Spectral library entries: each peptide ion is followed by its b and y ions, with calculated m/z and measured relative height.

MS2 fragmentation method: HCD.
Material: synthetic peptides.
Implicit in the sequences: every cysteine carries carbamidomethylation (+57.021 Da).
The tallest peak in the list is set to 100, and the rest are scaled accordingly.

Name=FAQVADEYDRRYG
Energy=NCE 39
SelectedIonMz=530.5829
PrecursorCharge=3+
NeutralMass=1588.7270
m/e,norm. int.,ion
219.11,30,b2
239.10,7,y2
276.16,91,y4++
333.67,4,y5++
347.17,13,b3
395.20,19,y3
415.20,29,y6++
479.72,100,y7++
537.24,21,y8++
551.30,45,y4
572.75,66,y9++
622.29,64,y10++
686.32,36,y11++
721.84,45,y12++
1039.44,2,b9

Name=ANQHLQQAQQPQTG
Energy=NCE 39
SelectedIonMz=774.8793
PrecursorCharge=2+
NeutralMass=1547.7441
m/e,norm. int.,ion
177.09,13,y2
186.09,8,b2
305.15,12,y3
314.15,22,b3
402.20,87,y4
451.20,95,b4
564.29,100,b5
692.35,67,b6
820.41,55,b7
891.44,44,b8
1019.50,44,b9
1147.56,16,b10

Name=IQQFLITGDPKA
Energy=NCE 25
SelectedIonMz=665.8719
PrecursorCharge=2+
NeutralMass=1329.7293
m/e,norm. int.,ion
218.15,4,y2
242.15,100,b2
315.20,92,y3
370.21,34,b3
430.23,5,y4
487.25,16,y5
517.28,18,b4
545.30,8,y10++
588.30,47,y6
609.33,17,y11++
630.36,20,b5
701.38,38,y7
743.45,11,b6
814.47,30,y8
844.49,4,b7
901.51,1,b8
961.54,45,y9
1016.54,9,b9
1089.59,89,y10
1217.65,2,y11